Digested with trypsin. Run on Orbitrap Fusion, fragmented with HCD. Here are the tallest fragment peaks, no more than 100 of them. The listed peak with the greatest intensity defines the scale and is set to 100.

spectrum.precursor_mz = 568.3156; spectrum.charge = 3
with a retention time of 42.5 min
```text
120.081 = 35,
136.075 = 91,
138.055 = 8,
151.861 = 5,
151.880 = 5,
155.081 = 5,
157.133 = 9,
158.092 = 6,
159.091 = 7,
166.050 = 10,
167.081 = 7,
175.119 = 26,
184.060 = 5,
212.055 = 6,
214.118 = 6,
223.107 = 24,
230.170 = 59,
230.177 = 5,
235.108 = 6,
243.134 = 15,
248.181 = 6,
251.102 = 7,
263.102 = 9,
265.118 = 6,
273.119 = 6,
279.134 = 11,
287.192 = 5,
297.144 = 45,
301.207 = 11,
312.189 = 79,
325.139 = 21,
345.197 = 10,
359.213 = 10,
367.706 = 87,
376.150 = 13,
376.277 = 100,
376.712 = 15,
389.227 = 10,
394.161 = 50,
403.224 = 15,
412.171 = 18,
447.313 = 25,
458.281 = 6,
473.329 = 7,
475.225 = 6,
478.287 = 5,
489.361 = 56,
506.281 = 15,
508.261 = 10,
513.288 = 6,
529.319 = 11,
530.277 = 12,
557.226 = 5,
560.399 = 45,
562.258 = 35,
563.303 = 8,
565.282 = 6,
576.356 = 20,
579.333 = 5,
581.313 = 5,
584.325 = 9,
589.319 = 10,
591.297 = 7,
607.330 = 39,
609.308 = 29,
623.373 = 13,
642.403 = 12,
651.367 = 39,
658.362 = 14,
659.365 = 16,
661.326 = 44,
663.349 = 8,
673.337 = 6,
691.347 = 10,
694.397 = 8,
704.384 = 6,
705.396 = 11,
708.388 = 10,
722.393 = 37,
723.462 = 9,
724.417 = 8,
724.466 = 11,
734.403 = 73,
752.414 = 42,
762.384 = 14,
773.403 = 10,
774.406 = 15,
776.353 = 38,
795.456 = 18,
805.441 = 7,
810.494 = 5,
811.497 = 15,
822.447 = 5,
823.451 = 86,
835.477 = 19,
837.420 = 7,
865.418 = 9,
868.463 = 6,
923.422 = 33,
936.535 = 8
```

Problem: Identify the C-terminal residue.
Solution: Lysine (K).

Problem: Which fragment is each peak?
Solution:
- 376.277: y1 +K(tmt)
- 447.313: y2 +A
- 576.356: y3 +E
- 705.396: y4 +E
- 868.463: y5 +Y
- 345.197: b1 +(tmt)-D
- 508.261: b2 +Y
- 609.308: b3 +T
- 722.393: b4 +L
- 835.477: b5 +L
- 591.297: b3-H2O
- 704.384: b4-H2O
- 581.313: a3
- 694.397: a4
- 136.075: imm. Y
- 230.170: cleaved tag

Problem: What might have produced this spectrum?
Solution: (tmt)-DYTLLYEEAK(tmt) - 0.99

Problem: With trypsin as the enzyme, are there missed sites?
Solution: None.

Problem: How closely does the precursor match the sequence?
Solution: The calculated value is m/z 568.3150, and the resulting error is +1.1 ppm.

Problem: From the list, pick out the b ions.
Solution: b1, b2, b3, b4 and b5.